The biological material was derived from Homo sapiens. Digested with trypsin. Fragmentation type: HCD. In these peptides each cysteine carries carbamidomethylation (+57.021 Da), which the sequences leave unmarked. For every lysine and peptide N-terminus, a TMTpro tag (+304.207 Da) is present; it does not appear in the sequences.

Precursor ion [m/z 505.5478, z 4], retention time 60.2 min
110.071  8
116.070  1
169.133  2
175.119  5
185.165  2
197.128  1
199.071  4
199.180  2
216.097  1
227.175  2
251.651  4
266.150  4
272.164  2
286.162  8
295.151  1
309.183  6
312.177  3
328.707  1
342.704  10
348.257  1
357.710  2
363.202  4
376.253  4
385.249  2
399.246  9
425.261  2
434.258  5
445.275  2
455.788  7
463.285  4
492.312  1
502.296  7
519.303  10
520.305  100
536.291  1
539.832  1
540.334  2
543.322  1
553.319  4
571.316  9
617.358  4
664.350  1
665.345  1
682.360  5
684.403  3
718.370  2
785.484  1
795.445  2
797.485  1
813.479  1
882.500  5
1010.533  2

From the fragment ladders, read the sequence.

In neutral form, the 4+ precursor at m/z 505.5478 has a mass of 2018.162 Da.

y ions, from the C-terminus, starting at water plus a proton (19.018):
y1 175.119: +156.101 = R
y2 312.177: +137.058 = H
y3 425.261: +113.084 = L/I
y4 553.319: +128.058 = Q
y5 682.360: +129.041 = E
y6 795.445: +113.085 = L/I
y8 1010.533: +215.088 = possibly N + T, or Q + S
Whole peptide (MH+) minus the last y ion: 1008.64 = a gap (residues unknown)

b ladder from the N-terminus, baseline proton = 1.007:
b1 434.258: +433.251 = E with the terminal +304.21
b2 571.316: +137.058 = H
b3 684.403: +113.087 = L/I
b4 797.485: +113.082 = L/I

Across the two ladders, b 797.485 to the complement of y 1010.533: 212.16 = possibly L/I + V

These singly charged ions give only part of the sequence: EHLL[gap 212.16][gap 215.088]LEQLHR. L is written for L/I.

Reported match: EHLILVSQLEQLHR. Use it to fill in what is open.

LV accounts for the 212.16 gap (calc. 212.152).
SQ accounts for the 215.088 gap (calc. 215.091).
Total: 2018.160 Da calculated, 2018.162 Da from the precursor.

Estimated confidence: 99%
Annotated peaks: 110.071: immonium H | 175.119: y(1) | 286.162: b(2)(2+) | 295.151: y(2)-NH3 | 312.177: y(2) | 342.704: b(3)(2+) | 399.246: b(4)(2+) | 425.261: y(3) | 434.258: b(1) | 455.788: b(5)(2+) | 536.291: y(4)-NH3 | 539.832: b(7)-H2O(2+) | 540.334: b(7)-H2O(2+) M+1 | 543.322: a(2) | 553.319: y(4) | 571.316: b(2) | 664.350: y(5)-H2O | 665.345: y(5)-NH3 | 682.360: y(5) | 684.403: b(3) | 795.445: y(6) | 797.485: b(4) | 1010.533: y(8)